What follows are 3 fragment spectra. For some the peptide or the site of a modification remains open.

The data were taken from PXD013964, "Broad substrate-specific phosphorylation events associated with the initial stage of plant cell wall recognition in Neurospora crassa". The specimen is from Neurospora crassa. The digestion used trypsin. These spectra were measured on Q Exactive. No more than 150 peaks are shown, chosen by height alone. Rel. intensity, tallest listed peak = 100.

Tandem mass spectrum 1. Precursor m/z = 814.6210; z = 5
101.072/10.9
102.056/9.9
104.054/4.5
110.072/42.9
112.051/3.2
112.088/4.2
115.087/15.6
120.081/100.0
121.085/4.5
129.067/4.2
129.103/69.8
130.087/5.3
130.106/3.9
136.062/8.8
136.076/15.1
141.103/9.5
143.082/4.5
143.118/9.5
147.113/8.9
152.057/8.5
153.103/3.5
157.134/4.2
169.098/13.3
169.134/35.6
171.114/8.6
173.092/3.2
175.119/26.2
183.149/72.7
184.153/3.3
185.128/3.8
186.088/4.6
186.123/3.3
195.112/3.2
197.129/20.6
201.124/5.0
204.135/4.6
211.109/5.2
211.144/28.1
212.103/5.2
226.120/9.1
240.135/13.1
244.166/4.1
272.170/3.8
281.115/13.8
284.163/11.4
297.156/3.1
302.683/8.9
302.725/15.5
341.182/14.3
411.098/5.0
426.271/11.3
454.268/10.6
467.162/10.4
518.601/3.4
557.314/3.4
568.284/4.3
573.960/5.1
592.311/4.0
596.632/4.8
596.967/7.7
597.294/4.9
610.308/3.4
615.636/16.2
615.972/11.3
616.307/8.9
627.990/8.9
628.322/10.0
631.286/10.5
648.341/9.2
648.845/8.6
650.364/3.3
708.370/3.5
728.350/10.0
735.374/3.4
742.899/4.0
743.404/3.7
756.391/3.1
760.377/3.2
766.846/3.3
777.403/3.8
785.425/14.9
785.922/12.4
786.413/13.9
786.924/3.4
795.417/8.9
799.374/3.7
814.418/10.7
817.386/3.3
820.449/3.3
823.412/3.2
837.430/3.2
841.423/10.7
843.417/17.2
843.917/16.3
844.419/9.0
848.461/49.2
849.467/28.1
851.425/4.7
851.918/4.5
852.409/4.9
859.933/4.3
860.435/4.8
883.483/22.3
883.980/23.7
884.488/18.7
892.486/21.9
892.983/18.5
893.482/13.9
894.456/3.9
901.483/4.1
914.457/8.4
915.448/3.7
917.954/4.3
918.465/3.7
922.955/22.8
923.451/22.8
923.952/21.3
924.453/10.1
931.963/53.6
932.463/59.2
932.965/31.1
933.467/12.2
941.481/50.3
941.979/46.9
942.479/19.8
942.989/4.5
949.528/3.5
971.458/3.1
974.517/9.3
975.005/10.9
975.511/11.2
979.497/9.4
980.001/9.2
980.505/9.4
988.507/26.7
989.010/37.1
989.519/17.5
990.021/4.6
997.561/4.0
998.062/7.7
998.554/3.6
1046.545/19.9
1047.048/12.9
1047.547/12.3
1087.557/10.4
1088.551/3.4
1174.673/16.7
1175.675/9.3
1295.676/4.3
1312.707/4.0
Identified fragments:
immonium Q 101.072
immonium E 102.056
immonium H 110.072
immonium R-NH3 112.088
immonium F 120.081
immonium F 13C 121.085
internal GI-CO 143.118
internal AI-CO 157.134
internal GI 171.114
y1+ 175.119
internal IP-CO 183.149
internal IP-CO 13C 184.153
internal AI 185.128
internal QG 186.088
b4-NH3++ 197.129
internal IS 201.124
internal IP 211.144
internal PQ 226.120
internal PVS 284.163
internal PVSG 341.182
internal PVSGI 454.268
b10++ 557.314
y18+++ 627.990
y18+++ 13C 628.322
y6+ 650.364
b13++ 708.370
b14-H2O++ 742.899
b14-H2O++ 13C 743.404
b15-H2O++ 786.413
b15++ 795.417
y16++ 843.417
y16++ 13C 843.917
y16++ 13C2 844.419
y8+ 848.461
y8+ 13C 849.467
b16-NH3++ 851.425
b16++ 859.933
b16++ 13C 860.435
y18-H3PO4++ 892.486
y18-H3PO4++ 13C 892.983
y18-H3PO4++ 13C2 893.482
b17-H2O++ 894.456
b18-H2O++ 922.955
b18-H2O++ 13C 923.451
b18-H2O++ 13C2 923.952
b18-H2O++ 13C3 924.453
b18++ 931.963
b18++ 13C 932.463
b18++ 13C2 932.965
b18++ 13C3 933.467
y18++ 941.481
y18++ 13C 941.979
y18++ 13C2 942.479
y18++ 13C3 942.989
b19-H2O++ 979.497
b19-H2O++ 13C 980.001
b19-H2O++ 13C2 980.505
b19++ 988.507
y19-H2O++ 989.010
y19-H2O++ 13C 989.519
y19-H2O++ 13C2 990.021
y20-H3PO4++ 997.561
y20-H3PO4++ 13C 998.062
y20++ 1046.545
y20++ 13C 1047.048
y20++ 13C2 1047.547
y11+ 1174.673
y11+ 13C 1175.675
Top candidate: KAIPRPQQGHSTNSSESGIPIPVSGISS(ph)PTKPTSAFGLR via the M+2 peak 55%; KAIPRPQQGHSTNSSESGIPIPVSGIS(ph)SPTKPTSAFGLR via the M+2 peak 25%; KAIPRPQQGHSTNSSESGIPIPVS(ph)GISSPTKPTSAFGLR via the M+2 peak 5%
The peaks do not settle the modification site.

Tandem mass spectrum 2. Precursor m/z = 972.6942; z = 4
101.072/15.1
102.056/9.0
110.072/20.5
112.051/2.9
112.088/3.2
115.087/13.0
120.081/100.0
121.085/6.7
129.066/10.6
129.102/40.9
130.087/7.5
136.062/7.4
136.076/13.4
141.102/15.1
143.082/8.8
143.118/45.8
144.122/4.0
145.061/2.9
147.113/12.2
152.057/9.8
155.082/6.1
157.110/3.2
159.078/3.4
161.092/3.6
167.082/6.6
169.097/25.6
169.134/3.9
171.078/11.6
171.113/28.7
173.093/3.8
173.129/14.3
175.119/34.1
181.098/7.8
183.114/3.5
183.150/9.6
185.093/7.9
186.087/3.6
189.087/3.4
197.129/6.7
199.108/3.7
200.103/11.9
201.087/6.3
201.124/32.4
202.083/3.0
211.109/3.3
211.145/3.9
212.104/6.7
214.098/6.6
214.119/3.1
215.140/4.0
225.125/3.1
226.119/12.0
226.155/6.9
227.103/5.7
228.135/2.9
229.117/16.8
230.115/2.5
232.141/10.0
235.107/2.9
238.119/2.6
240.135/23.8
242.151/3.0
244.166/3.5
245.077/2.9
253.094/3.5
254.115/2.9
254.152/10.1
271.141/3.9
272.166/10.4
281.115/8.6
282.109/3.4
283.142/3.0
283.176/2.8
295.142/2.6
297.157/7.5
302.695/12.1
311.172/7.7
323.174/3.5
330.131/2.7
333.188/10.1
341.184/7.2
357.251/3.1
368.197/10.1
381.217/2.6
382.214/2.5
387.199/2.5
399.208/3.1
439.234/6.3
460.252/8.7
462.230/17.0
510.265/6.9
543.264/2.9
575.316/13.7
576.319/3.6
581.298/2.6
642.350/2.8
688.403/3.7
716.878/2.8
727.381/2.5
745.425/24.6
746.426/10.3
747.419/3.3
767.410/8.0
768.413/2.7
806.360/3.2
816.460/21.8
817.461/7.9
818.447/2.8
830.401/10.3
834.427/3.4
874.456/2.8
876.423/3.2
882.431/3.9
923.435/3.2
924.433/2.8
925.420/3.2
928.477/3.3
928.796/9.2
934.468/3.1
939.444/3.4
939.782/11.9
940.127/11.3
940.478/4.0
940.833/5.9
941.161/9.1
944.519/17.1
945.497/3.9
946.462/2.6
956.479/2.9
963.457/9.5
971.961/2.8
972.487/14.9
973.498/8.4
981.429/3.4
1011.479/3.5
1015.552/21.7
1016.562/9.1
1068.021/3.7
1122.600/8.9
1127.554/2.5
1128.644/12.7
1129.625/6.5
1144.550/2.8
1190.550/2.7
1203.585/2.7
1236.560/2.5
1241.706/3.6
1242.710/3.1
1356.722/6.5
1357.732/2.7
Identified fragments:
immonium Q 101.072
immonium E 102.056
immonium H 110.072
immonium R-NH3 112.088
immonium F 120.081
immonium F 13C 121.085
a2+ 143.118
a2+ 13C 144.122
y1-H2O+ 157.110
b2+ 171.113
y1+ 175.119
internal AGL 242.151
a3+ 244.166
b3-H2O+ 254.152
internal AQA 271.141
b3+ 272.166
internal AEE 330.131
y3+ 333.188
b4-H2O+ 341.184
y4+ 462.230
y5+ 575.316
y5+ 13C 576.319
y6+ 688.403
y20+++ 727.381
y7+ 745.425
y7+ 13C 746.426
y14++ 747.419
y8+ 816.460
y8+ 13C 817.461
y9+ 944.519
y10+ 1015.552
y10+ 13C 1016.562
y11+ 1128.644
y22-NH3++ 1203.585
y12+ 1241.706
y12+ 13C 1242.710
Top candidate: GLTSSGS(ph)TSESKFDQDEIDAEEHDLLAQAGLLESAR via the M+1 peak 20%; GLTSSGSTS(ph)ESKFDQDEIDAEEHDLLAQAGLLESAR via the M+1 peak 15%; GLTSSGSTSES(ph)KFDQDEIDAEEHDLLAQAGLLESAR via the M+1 peak 15%; GLTSSGST(ph)SESKFDQDEIDAEEHDLLAQAGLLESAR via the M+1 peak 10%
The peaks do not settle the modification site.

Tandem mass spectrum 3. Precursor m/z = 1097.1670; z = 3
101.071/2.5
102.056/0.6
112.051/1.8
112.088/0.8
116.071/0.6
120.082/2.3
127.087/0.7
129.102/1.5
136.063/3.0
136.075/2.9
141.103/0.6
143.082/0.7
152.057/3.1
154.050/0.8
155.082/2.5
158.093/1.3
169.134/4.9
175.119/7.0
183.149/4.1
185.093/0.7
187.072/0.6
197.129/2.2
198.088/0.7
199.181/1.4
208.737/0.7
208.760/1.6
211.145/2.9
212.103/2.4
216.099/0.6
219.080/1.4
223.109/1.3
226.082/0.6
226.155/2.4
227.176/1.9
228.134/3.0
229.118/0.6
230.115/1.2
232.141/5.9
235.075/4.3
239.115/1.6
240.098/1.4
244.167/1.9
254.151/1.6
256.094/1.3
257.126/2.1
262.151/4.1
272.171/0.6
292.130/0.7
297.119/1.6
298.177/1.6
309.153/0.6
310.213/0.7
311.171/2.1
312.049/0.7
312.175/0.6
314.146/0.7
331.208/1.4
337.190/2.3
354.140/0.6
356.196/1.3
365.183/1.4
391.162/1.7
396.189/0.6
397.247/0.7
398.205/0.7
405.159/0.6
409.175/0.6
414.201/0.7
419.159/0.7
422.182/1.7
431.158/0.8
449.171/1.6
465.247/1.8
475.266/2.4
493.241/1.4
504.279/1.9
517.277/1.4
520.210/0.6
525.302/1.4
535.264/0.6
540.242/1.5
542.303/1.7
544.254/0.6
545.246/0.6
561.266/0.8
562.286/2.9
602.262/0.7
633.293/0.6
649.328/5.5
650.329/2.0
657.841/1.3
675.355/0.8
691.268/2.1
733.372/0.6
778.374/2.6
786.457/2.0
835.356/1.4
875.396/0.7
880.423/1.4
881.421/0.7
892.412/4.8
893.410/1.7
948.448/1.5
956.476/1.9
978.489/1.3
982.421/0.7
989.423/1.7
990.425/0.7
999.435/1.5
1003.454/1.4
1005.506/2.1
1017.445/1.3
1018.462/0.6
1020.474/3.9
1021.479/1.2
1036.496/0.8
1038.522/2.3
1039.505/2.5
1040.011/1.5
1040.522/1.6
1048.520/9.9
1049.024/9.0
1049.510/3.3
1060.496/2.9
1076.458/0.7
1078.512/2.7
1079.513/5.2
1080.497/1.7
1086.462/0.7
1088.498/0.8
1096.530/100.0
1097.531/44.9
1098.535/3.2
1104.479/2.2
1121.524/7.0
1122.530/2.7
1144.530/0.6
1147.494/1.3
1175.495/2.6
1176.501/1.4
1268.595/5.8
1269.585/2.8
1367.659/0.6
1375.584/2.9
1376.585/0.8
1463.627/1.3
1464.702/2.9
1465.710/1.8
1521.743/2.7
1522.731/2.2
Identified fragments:
immonium Q 101.071
immonium E 102.056
immonium R-NH3 112.088
immonium F 120.082
immonium Y 136.075
y1-NH3+ 158.093
y1+ 175.119
b2+ 187.072
y2+ 232.141
internal GPV 254.151
b3-H2O+ 256.094
internal SPI 298.177
internal PIV 310.213
internal QQG 314.146
y3+ 331.208
internal VQQ 356.196
internal SPIV 397.247
internal PTQS 414.201
b4-H2O+ 419.159
y5+ 475.266
y11++ 561.266
y6+ 562.286
y7+ 649.328
y7+ 13C 650.329
b7-H3PO4+ 691.268
y8+ 778.374
y9-NH3+ 875.396
y17-H2O++ 880.423
y9+ 892.412
y9+ 13C 893.410
y10-NH3+ 1003.454
b10-H3PO4+ 1017.445
y10+ 1020.474
y10+ 13C 1021.479
b11-H3PO4+ 1104.479
y11+ 1121.524
y11+ 13C 1122.530
y12+ 1268.595
y13+ 1367.659
y14+ 1464.702
y14+ 13C 1465.710
y15+ 1521.743
Top candidate: ADSYQGS(ph)PTQSPIVQQGPVFTQNESSGSVGR via the M+1 peak 60%; ADS(ph)YQGSPTQSPIVQQGPVFTQNESSGSVGR via the M+1 peak 20%; ADSYQGSPTQS(ph)PIVQQGPVFTQNESSGSVGR via the M+1 peak 10%
The peaks do not settle the modification site.